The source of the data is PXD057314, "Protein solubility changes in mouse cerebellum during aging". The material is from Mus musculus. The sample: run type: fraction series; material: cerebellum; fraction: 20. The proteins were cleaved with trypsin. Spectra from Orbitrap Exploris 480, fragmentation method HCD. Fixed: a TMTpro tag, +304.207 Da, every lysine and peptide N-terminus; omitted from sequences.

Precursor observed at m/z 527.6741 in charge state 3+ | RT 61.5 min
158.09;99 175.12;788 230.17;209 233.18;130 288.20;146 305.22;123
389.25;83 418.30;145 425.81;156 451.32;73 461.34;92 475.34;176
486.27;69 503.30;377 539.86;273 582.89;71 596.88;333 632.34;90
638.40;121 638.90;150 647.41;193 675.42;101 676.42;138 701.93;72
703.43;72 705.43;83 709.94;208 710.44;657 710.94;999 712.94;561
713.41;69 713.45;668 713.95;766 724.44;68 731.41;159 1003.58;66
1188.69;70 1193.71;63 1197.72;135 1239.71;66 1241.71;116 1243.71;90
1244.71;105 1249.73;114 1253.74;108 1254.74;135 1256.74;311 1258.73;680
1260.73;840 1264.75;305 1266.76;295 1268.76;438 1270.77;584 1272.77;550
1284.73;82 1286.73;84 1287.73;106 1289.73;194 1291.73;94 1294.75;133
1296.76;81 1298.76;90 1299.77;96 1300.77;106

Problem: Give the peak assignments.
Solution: y1 +R = 175.12, y2 +I = 288.20, y3 +T = 389.25, y4 +N = 503.30, y5 +E = 632.34, y6 +V = 731.41, b1 +L = 418.30, b2++ +K = 425.81, b3++ +V = 475.34, b4++ +E = 539.86, b5++ +N = 596.88, b6++ +T = 647.41, y1-NH3 = 158.09, y4-NH3 = 486.27, b6-H2O++ = 638.40, tag ion = 305.22, b6-H2O++ isotope = 638.90

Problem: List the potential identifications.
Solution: LKVENTIR
Reliability: confident, 99%

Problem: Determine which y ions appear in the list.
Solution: y1, y2, y3, y4, y5 and y6.